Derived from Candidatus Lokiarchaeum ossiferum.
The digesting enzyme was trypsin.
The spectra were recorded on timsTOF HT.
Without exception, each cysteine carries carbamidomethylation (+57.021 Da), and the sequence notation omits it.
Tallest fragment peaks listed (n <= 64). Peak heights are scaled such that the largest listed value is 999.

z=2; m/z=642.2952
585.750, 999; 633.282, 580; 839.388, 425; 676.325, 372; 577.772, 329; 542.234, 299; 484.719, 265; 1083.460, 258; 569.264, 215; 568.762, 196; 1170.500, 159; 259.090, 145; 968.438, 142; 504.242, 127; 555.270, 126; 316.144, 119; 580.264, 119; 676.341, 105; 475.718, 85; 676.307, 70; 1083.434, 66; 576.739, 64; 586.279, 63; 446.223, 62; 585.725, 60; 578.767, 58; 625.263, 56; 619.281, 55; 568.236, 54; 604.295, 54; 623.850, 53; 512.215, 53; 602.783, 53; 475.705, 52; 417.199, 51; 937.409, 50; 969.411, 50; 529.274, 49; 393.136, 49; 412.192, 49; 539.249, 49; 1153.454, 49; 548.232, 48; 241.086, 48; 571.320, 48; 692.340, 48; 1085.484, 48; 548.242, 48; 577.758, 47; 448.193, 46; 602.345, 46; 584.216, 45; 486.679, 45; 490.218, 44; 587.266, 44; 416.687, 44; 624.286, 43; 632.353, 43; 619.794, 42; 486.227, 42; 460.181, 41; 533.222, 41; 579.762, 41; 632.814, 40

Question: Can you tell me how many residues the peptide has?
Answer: It contains 10 residues.

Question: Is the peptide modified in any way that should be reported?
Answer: No, nothing to report.

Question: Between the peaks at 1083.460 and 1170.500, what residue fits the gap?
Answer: Observed difference: 87.040. Matching residue: serine (S). Residue mass: 87.032.

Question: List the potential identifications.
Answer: LSDEYKRDEE
Probability correct: 99%

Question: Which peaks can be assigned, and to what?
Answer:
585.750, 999 y9^2+; 633.282, 580 precursor-H2O^2+; 839.388, 425 y6; 676.325, 372 y5; 577.772, 329 unassigned; 542.234, 299 y8^2+; 484.719, 265 y7^2+; 1083.460, 258 y8; 569.264, 215 b9^2+ isotope; 568.762, 196 b9^2+; 1170.500, 159 y9; 259.090, 145 y2-H2O; 968.438, 142 y7; 504.242, 127 b8^2+; 555.270, 126 unassigned; 316.144, 119 unassigned; 580.264, 119 unassigned; 676.341, 105 unassigned; 475.718, 85 y7-H2O^2+; 676.307, 70 unassigned; 1083.434, 66 unassigned; 576.739, 64 y9-H2O^2+; 586.279, 63 unassigned; 446.223, 62 unassigned; 585.725, 60 unassigned; 578.767, 58 unassigned; 625.263, 56 unassigned; 619.281, 55 unassigned; 568.236, 54 unassigned; 604.295, 54 unassigned; 623.850, 53 unassigned; 512.215, 53 unassigned; 602.783, 53 unassigned; 475.705, 52 unassigned; 417.199, 51 unassigned; 937.409, 50 unassigned; 969.411, 50 unassigned; 529.274, 49 int. KRDE; 393.136, 49 unassigned; 412.192, 49 unassigned; 539.249, 49 unassigned; 1153.454, 49 y9-NH3; 548.232, 48 y4; 241.086, 48 unassigned; 571.320, 48 unassigned; 692.340, 48 unassigned; 1085.484, 48 unassigned; 548.242, 48 unassigned; 577.758, 47 unassigned; 448.193, 46 unassigned; 602.345, 46 unassigned; 584.216, 45 unassigned; 486.679, 45 unassigned; 490.218, 44 unassigned; 587.266, 44 unassigned; 416.687, 44 unassigned; 624.286, 43 unassigned; 632.353, 43 unassigned; 619.794, 42 unassigned; 486.227, 42 unassigned; 460.181, 41 unassigned; 533.222, 41 y8-H2O^2+; 579.762, 41 unassigned; 632.814, 40 unassigned

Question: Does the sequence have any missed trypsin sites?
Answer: The number of missed sites is 2: after K6 and R7.